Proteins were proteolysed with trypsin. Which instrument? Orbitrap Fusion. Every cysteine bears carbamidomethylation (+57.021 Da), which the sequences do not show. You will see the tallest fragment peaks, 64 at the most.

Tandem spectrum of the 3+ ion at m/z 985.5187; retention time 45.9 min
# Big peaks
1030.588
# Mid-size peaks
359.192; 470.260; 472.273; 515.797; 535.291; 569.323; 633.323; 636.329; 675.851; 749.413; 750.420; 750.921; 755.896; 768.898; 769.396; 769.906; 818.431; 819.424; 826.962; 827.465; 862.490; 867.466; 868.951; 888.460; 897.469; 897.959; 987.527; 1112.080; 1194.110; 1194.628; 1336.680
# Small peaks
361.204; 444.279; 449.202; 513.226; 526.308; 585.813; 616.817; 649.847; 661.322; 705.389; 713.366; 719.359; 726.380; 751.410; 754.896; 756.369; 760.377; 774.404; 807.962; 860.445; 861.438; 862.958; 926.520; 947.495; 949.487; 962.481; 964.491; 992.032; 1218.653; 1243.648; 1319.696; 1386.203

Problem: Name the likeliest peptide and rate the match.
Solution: LAVADVYNQTFKWVTGMPALLTSATTR (confidence 0.99)

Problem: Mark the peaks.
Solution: 535.291 = y5, 636.329 = y6 +T, 749.413 = y7 +L, 862.490 = y8 +L, 1030.588 = y10 +PA, 515.797 = y10²⁺, 1218.653 = y12 +GM, 1319.696 = y13 +T, 1112.080 = y20²⁺, 470.260 = b5, 569.323 = b6 +V, 675.851 = b12²⁺, 768.898 = b13²⁺ +W, 818.431 = b14²⁺ +V, 868.951 = b15²⁺ +T, 897.469 = b16²⁺ +G, 760.377 = b13-NH3²⁺, 860.445 = b15-NH3²⁺, 888.460 = b16-H2O²⁺, 449.202 = ADVY internal, 769.396 = b13²⁺ isotope

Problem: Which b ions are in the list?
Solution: b5, b6, b12, b13, b14, b15 and b16.